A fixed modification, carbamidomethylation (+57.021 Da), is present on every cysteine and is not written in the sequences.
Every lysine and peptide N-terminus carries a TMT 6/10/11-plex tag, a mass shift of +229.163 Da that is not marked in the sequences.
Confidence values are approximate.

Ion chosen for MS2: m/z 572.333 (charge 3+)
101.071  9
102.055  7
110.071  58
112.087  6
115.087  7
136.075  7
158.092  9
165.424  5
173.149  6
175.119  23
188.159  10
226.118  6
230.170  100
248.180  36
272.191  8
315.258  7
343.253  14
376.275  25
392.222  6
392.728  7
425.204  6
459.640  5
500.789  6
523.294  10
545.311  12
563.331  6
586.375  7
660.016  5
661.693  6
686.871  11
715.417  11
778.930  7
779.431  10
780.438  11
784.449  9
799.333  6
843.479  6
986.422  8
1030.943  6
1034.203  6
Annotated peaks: {"376.275": "y1", "500.789": "y7^2", "686.871": "y11^2", "343.253": "b1", "586.375": "b4", "715.417": "b5", "843.479": "b6", "784.449": "y5-NH3", "392.728": "y5-NH3^2", "315.258": "a1", "226.118": "int APG", "101.071": "immonium Q", "102.055": "immonium E", "112.087": "immonium R-NH3", "230.170": "whole tag"}
Candidate: LVGSEQAPGRDK (90%)
PTMs: only the fixed ones; Calculated monoisotopic mass: 1713.9779 Da; Intensity explained: 45%; Measured neutral mass: 1713.977 Da

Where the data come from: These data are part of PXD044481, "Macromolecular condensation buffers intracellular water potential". The sample analysed here came from Mus musculus. The sample: material: primary lung fibroblasts; tmt channels: control, hypoosmotic, hyperosmotic, low temperature, high temperature (duplicates) mixed in one run. Proteins were subjected to digestion with trypsin. Spectra from Q Exactive, fragmentation method HCD.